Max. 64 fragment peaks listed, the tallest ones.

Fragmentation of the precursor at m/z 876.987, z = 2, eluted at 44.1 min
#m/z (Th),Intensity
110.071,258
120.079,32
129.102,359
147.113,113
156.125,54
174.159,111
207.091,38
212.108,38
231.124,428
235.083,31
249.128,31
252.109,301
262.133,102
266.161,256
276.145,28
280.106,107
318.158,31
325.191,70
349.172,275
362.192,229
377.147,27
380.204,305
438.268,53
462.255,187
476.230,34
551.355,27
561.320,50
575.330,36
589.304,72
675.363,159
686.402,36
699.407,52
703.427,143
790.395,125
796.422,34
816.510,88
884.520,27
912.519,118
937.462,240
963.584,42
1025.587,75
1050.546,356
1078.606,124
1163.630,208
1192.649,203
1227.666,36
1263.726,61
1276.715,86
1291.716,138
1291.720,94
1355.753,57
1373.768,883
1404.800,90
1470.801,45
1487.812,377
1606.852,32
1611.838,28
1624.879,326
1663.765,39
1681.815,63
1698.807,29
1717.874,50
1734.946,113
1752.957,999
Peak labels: y1 +K = 147.113, y3 +SD = 349.172, y4 +I = 462.255, y5 +V = 561.320, y6 +N = 675.363, y7 +D = 790.395, y8 +F = 937.462, y9 +L = 1050.546, y10 +I = 1163.630, y11 +L = 1276.715, y12 +P = 1373.768, y13 +N = 1487.812, y14 +H = 1624.879, b2 +KH = 266.161, b3 +N = 380.204, b6 +PLI = 703.427, b7 +L = 816.510, b8 +F = 963.584, b9 +D = 1078.606, b10 +N = 1192.649, b11 +V = 1291.716, b12 +I = 1404.800, b14 +SD = 1606.852, y1-H2O = 129.102, y12-H2O = 1355.753, b3-H2O = 362.192, b6-NH3 = 686.402, a11 = 1263.726, precursor = 1752.957, internal HN = 252.109, internal FDN = 377.147, internal NPLI = 438.268, internal PLILFD = 699.407, imm H = 110.071, imm F = 120.079
Possible peptides:
#1 KHNPLILFDNVISDK - firm
Modified residues: none
Calculated mass: 1751.9570 Da
Explained intensity: 79%
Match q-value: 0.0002
Observed mass: 1751.959 Da
Order not shown by the fragments: S13-D14

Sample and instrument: Proteolysis: trypsin.